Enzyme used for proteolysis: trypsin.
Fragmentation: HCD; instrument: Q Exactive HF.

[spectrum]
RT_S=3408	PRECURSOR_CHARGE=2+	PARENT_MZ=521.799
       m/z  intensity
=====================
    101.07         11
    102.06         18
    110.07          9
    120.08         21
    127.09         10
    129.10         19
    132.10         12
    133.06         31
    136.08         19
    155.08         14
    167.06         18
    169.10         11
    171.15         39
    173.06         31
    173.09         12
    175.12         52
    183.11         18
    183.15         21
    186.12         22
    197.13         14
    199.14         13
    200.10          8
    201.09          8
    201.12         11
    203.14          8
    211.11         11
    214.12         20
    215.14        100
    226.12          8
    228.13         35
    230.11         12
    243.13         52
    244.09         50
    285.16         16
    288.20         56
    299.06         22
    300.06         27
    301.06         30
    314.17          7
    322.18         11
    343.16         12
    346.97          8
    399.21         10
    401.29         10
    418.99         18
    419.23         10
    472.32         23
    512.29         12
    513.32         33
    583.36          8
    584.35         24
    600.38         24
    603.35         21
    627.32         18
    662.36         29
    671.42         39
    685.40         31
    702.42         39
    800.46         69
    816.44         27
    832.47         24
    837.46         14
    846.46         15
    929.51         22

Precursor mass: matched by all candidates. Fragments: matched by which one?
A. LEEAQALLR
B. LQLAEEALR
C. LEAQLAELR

The peptide is LEEAQALLR (A).

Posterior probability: 0.99
Annotated peaks: 101.07 immonium Q, 102.06 immonium E, 175.12 y1, 215.14 a2, 243.13 b2, 288.20 y2, 401.29 y3, 472.32 y4, 583.36 y5-NH3, 600.38 y5, 671.42 y6, 800.46 y7, 929.51 y8